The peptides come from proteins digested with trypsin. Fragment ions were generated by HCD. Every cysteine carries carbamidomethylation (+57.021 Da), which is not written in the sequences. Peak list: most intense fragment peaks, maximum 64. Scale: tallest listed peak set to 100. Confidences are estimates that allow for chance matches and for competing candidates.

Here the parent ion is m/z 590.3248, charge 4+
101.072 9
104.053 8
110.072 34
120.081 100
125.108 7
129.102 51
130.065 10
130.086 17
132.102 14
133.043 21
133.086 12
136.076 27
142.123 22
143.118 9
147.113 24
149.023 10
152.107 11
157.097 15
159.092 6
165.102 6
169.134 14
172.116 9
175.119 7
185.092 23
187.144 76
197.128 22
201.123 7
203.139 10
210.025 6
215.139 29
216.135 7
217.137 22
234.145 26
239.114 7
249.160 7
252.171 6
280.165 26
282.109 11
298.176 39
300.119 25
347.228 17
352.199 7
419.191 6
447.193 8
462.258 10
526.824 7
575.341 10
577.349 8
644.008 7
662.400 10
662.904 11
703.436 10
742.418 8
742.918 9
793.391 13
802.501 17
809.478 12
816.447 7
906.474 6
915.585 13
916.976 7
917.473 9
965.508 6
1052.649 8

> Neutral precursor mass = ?
M = (m/z − 1.00728) × 4 = 2357.270 Da.

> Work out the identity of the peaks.
147.11 [y1], 234.15 [y2], 347.23 [y3], 462.26 [y4], 575.34 [y5], 703.44 [y6], 802.50 [y7], 915.59 [y8], 1052.65 [y9], 526.82 [y9(2+)], 577.35 [y10(2+)], 662.40 [y12(2+)], 742.42 [y13(2+)], 916.98 [y16(2+)], 965.51 [y17(2+)], 644.01 [y17(3+)], 215.14 [b2], 129.10 [y1-18], 130.09 [y1-17], 216.14 [y2-18], 197.13 [b2-18], 298.18 [b3-18], 187.14 [a2], 157.10 [int(PS-28)], 185.09 [int(PS)], 201.12 [int(LS)], 239.11 [int(TH)], 282.11 [int(PSD-18)], 300.12 [int(PSD)], 352.20 [int(LTH)], 110.07 [Imm-H], 120.08 [Imm-F], 133.04 [Imm-C(cam)], 662.90 [y12(2+) 13C], 742.92 [y13(2+) 13C], 917.47 [y16(2+) 13C]

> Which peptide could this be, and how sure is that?
#1 LTTLPSDFCGLTHLVKLDLSK (confident, 99%)

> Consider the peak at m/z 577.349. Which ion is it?
m/z 577.349: y10(2+), the last 10 residues (THLVKLDLSK), charge 2+.